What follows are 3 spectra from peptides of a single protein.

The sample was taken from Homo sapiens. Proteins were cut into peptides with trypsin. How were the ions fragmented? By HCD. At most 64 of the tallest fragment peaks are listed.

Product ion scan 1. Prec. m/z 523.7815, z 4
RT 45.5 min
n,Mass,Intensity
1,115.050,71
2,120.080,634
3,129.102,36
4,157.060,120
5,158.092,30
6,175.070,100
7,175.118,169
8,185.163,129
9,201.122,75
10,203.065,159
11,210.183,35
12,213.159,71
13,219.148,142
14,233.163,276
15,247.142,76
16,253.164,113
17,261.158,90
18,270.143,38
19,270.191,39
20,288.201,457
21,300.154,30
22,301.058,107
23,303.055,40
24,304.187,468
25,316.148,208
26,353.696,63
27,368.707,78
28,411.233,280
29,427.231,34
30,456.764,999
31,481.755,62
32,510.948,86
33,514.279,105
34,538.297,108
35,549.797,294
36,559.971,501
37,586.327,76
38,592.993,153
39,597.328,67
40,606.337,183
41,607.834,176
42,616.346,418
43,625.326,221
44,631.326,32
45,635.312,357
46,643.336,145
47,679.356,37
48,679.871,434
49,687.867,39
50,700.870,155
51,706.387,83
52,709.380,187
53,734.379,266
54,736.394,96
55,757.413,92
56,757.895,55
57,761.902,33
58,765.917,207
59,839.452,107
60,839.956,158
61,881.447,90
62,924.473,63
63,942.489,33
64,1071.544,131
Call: SDLVFLADLRPEEIRYR
Confidence: confident, 99%
Identified fragments: 120.080 -> imm. F; 559.971 -> y13^3+; 304.187 -> y4^2+; 616.346 -> y9^2+; 411.233 -> y9^3+; 233.163 -> internal-FL-CO; 734.379 -> b13-H2O^2+; 625.326 -> internal-PEEIR; 316.148 -> b3; 765.917 -> y12^2+; 709.380 -> y11^2+; 607.834 -> y9-NH3^2+; 175.118 -> y1; 203.065 -> b2; 839.956 -> y13^2+ isotope; 700.870 -> y11-NH3^2+; 592.993 -> y14^3+; 219.148 -> internal-VF-CO; 185.163 -> internal-LV-CO; 839.452 -> y13^2+; 175.070 -> a2; 757.413 -> y12-NH3^2+; 261.158 -> internal-FL; 510.948 -> y12^3+; 368.707 -> y5^2+; 247.142 -> internal-VF; 213.159 -> internal-LV; 481.755 -> y7^2+; 270.191 -> internal-LR; 300.154 -> internal-LAD; 158.092 -> y1-NH3

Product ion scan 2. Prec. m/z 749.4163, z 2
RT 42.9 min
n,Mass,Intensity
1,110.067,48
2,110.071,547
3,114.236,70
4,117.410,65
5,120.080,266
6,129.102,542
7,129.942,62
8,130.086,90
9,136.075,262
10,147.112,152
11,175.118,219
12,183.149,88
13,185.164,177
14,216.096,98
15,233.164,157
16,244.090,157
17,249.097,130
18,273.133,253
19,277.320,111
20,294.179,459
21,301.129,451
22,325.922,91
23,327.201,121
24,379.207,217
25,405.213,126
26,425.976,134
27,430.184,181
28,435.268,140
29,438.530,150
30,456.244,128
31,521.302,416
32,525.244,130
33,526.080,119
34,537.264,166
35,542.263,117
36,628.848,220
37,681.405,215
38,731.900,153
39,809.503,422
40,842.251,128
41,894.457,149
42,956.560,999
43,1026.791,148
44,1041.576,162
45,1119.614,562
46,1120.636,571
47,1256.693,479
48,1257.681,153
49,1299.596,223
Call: LQHYFKFLFVR
Confidence: confident, 99%
Identified fragments: 956.560 -> y7; 1119.614 -> y8; 110.071 -> imm. H; 1256.693 -> y9; 301.129 -> internal-HY; 809.503 -> y6; 120.080 -> imm. F; 136.075 -> imm. Y; 273.133 -> internal-HY-CO; 628.848 -> y9^2+; 175.118 -> y1; 379.207 -> b3; 681.405 -> y5; 525.244 -> b4-NH3; 542.263 -> b4

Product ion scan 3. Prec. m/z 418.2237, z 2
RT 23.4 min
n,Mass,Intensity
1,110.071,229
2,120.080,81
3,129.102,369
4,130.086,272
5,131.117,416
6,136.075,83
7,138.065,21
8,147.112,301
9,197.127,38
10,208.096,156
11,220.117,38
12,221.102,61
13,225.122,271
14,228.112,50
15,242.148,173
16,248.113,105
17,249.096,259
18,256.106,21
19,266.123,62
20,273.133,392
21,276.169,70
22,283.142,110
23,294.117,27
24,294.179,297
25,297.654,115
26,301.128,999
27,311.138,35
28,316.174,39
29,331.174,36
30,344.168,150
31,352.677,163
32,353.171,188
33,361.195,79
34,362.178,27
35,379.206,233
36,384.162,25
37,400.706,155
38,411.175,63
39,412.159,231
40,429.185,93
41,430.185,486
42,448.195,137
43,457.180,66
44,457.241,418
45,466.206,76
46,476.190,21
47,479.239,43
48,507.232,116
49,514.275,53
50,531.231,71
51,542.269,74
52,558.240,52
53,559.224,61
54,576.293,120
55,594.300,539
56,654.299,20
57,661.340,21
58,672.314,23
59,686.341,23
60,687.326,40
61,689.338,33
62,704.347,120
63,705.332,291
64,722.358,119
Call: LQHYFK
Confidence: confident, 99%
Identified fragments: 301.128 -> internal-HY; 594.300 -> y4; 457.241 -> y3; 273.133 -> internal-HY-CO; 129.102 -> y1-H2O; 147.112 -> y1; 294.179 -> y2; 705.332 -> y5-NH3; 130.086 -> y1-NH3; 225.122 -> b2-NH3; 379.206 -> b3; 110.071 -> imm. H; 353.171 -> y5-NH3^2+; 242.148 -> b2; 448.195 -> internal-HYF; 576.293 -> y4-H2O; 722.358 -> y5; 297.654 -> y4^2+; 283.142 -> internal-YF-CO; 429.185 -> internal-QHY; 136.075 -> imm. Y; 120.080 -> imm. F; 361.195 -> b3-H2O; 542.269 -> b4; 276.169 -> y2-H2O; 266.123 -> internal-QH; 514.275 -> a4; 311.138 -> internal-YF; 689.338 -> b5; 362.178 -> b3-NH3; 672.314 -> b5-NH3; 661.340 -> a5

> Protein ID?
Carbohydrate sulfotransferase 14 (CHST14, Q8NCH0).

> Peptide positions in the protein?
SDLVFLADLRPEEIRYR (186-202), LQHYFK (203-208), LQHYFKFLFVR (203-213).

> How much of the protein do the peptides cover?
A total of 28 of 376 residues (7%).